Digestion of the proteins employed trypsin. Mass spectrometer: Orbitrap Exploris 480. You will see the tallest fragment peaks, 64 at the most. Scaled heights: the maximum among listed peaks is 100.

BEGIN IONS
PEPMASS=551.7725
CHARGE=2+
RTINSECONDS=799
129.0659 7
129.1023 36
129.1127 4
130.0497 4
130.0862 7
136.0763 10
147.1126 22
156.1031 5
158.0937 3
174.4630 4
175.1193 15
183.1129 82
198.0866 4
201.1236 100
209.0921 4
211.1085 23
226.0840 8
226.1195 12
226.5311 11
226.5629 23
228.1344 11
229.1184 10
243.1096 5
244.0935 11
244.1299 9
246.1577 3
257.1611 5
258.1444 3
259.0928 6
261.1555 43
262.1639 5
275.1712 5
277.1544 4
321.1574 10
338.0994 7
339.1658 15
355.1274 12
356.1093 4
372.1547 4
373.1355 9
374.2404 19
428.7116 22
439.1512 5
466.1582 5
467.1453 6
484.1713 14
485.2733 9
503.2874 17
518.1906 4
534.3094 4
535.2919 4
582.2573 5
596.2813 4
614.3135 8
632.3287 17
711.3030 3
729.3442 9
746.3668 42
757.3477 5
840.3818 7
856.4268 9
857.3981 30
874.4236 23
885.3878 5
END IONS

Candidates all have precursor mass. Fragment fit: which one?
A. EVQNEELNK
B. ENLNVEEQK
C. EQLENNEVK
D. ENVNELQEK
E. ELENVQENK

Option A.

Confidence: 0.99
Annotated peaks: 129.1023 is y1-H2O, 130.0862 is y1-NH3, 147.1126 is y1, 201.1236 is a2, 211.1085 is b2-H2O, 226.0840 is int NE-H2O, 228.1344 is int VQ, 229.1184 is b2, 243.1096 is int QN, 244.0935 is int NE, 244.1299 is y2-NH3, 259.0928 is int EE, 261.1555 is y2, 339.1658 is b3-H2O, 355.1274 is int NEE-H2O, 373.1355 is int NEE, 374.2404 is y3, 428.7116 is y7-H2O++, 485.2733 is y4-H2O, 503.2874 is y4, 582.2573 is b5-H2O, 614.3135 is y5-H2O, 632.3287 is y5, 729.3442 is y6-NH3, 746.3668 is y6, 857.3981 is y7-NH3, 874.4236 is y7